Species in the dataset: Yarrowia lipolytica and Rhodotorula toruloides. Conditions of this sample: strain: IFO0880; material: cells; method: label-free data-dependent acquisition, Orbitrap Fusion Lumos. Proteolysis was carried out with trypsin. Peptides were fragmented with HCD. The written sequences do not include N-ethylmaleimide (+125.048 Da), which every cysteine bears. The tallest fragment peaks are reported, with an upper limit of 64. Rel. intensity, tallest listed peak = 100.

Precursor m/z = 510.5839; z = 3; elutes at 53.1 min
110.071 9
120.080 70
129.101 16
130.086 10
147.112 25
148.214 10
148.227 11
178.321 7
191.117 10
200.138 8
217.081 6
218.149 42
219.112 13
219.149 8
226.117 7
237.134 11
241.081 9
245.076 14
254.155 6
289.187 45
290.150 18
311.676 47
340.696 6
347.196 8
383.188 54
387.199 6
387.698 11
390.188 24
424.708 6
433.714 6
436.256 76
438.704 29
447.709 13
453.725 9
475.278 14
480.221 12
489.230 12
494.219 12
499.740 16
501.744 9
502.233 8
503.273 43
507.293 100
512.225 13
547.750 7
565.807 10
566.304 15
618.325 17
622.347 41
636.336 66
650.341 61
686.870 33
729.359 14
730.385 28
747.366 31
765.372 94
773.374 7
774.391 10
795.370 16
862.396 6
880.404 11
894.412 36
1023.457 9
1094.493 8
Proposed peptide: VHH[Oxidation]LFDEEAFAAK
Assignment confidence: fair
Other contenders: VH[Oxidation]HLFDEEAFAAK - speculative
Localization is not certain.
Measured neutral mass: 1528.730 Da
Annotated peaks for the leading candidate: 110.071 imm. H; 120.080 imm. F; 129.101 y1-H2O; 130.086 y1-NH3; 147.112 y1; 191.117 int(AF-CO); 200.138 y2-H2O; 217.081 int(DE-CO); 218.149 y2; 219.112 int(AF); 237.134 b2; 245.076 int(DE); 289.187 y3; 290.150 int(AFA); 383.188 b6++; 390.188 b3; 436.256 y4; 438.704 b7-H2O++; 447.709 b7++; 475.278 a4; 503.273 b4; 507.293 y5; 512.225 b8++; 547.750 b9++; 618.325 y6-H2O; 622.347 a5; 636.336 y6; 650.341 b5; 765.372 b6; 862.396 y8-H2O; 880.404 y8; 894.412 b7; 1023.457 b8; 1094.493 b9